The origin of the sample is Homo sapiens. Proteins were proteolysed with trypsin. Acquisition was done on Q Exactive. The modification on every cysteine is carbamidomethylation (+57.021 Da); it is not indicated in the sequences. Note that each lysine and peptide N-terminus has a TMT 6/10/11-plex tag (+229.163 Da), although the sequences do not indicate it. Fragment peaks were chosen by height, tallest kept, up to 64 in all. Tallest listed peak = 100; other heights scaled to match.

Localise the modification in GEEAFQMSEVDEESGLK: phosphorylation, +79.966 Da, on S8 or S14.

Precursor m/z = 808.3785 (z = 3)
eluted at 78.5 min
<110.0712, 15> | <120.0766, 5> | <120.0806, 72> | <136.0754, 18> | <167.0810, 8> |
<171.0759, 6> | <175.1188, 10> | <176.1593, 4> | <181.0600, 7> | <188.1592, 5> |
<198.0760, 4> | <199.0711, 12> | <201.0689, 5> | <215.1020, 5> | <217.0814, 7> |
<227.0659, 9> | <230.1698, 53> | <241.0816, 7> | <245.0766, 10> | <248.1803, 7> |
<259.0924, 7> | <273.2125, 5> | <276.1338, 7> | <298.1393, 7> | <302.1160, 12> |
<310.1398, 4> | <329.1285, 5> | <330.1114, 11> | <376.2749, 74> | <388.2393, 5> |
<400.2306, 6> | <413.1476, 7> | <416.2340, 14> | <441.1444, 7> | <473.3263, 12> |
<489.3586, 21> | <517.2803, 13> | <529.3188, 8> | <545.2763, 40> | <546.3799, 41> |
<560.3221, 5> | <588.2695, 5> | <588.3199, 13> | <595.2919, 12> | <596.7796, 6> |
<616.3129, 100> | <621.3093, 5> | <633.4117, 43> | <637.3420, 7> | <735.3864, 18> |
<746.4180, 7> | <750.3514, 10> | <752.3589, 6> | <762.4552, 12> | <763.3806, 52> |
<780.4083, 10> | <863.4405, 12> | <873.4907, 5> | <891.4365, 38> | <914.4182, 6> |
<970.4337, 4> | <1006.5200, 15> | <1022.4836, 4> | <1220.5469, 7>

Fits S8, not S14: y4 at 633.4117, y5 at 762.4552 and y7 at 1006.5200. With the modification at S8, the peptide reads GEEAFQMS[Phospho]EVDEESGLK.

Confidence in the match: high, 99%
Annotation: {"b4": 616.3129, "y1": 376.2749, "imm F": 120.0806, "tag ion": 230.1698, "b5": 763.3806, "y4": 633.4117, "y3": 546.3799, "b3": 545.2763, "b6": 891.4365, "y2": 489.3586, "a5": 735.3864, "y7": 1006.5200, "b2": 416.2340, "a3": 517.2803, "a4": 588.3199, "y5": 762.4552, "a6": 863.4405, "internal ES-H2O": 199.0711, "internal DE": 245.0766, "internal DE-H2O": 227.0659, "internal EE-H2O": 241.0816, "internal EE": 259.0924, "internal ES": 217.0814, "b9-H3PO4": 1220.5469, "internal FQ": 276.1338, "y6-H2O": 873.4907, "a2": 388.2393, "internal VD": 215.1020, "b7": 1022.4836}